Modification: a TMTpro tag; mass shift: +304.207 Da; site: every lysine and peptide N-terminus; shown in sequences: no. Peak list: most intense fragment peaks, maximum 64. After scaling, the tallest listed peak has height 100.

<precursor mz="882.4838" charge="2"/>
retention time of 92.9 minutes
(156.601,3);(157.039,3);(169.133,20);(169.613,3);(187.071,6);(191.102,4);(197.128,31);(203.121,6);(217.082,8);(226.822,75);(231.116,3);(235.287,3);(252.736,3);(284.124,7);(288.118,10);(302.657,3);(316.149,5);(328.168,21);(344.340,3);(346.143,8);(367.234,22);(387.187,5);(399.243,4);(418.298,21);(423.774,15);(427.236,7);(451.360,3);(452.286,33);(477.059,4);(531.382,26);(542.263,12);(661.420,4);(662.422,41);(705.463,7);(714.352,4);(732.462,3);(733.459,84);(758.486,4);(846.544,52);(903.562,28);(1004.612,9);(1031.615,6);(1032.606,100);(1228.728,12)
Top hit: LLMAIGEPVMVDTA
Confidence: very high
Lower-ranked matches: nothing close
Modifications: only the fixed ones; Intensity explained: 73%; Measured neutral mass: 1762.953 Da; Cleavage: one end was not made by the enzyme; Order not fixed by the main ion series: P8-V9, M10-D12, T13-A14
Fragment assignments:
(156.601,3) (n/a);(157.039,3) (n/a);(169.133,20) (internal PV-CO);(169.613,3) (n/a);(187.071,6) (internal GE);(191.102,4) (y2);(197.128,31) (internal PV);(203.121,6) (internal VM-CO);(217.082,8) (internal DT);(226.822,75) (n/a);(231.116,3) (internal VM);(235.287,3) (n/a);(252.736,3) (n/a);(284.124,7) (internal GEP);(288.118,10) (y3-H2O);(302.657,3) (n/a);(316.149,5) (internal VDT);(328.168,21) (internal PVM);(344.340,3) (n/a);(346.143,8) (internal MVD);(367.234,22) (n/a);(387.187,5) (y4-H2O);(399.243,4) (n/a);(418.298,21) (b1);(423.774,15) (n/a);(427.236,7) (internal PVMV);(451.360,3) (n/a);(452.286,33) (n/a);(477.059,4) (n/a);(531.382,26) (b2);(542.263,12) (internal PVMVD);(661.420,4) (n/a);(662.422,41) (b3);(705.463,7) (a4);(714.352,4) (y7-H2O);(732.462,3) (n/a);(733.459,84) (b4);(758.486,4) (n/a);(846.544,52) (b5);(903.562,28) (b6);(1004.612,9) (a7);(1031.615,6) (n/a);(1032.606,100) (b7);(1228.728,12) (b9)

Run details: The peptides come from proteins digested with trypsin. Data acquired on Orbitrap Fusion Lumos.